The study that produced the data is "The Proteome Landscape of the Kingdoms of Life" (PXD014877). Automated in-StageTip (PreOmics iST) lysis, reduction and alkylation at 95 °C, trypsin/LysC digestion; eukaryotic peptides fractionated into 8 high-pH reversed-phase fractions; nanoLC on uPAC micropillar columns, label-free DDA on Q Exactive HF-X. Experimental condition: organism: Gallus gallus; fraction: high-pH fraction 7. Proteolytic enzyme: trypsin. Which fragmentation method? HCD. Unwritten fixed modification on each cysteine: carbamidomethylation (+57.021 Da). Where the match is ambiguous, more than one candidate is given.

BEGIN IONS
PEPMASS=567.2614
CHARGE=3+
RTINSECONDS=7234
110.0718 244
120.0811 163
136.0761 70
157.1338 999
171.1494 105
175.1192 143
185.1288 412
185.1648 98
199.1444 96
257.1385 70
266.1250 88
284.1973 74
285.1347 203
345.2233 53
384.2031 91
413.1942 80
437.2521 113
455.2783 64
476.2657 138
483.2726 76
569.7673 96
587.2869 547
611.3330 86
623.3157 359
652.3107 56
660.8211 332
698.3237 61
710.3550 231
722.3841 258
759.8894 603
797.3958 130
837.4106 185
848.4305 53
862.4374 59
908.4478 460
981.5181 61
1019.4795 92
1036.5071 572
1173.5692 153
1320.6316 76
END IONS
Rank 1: FDEIM(ox)EASDGIMVAR
P(correct): 90%
Molecular formula: C71H114N18O26S2
Intensity explained: 7%
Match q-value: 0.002
Precursor neutral mass: 1698.762 Da
Residues the ladder does not order: F1-A7, S8-I11, V13-A14
Labelled peaks: 120.08: immonium F, 175.12: y1, 345.22: y3, 476.27: y4, 848.43: y8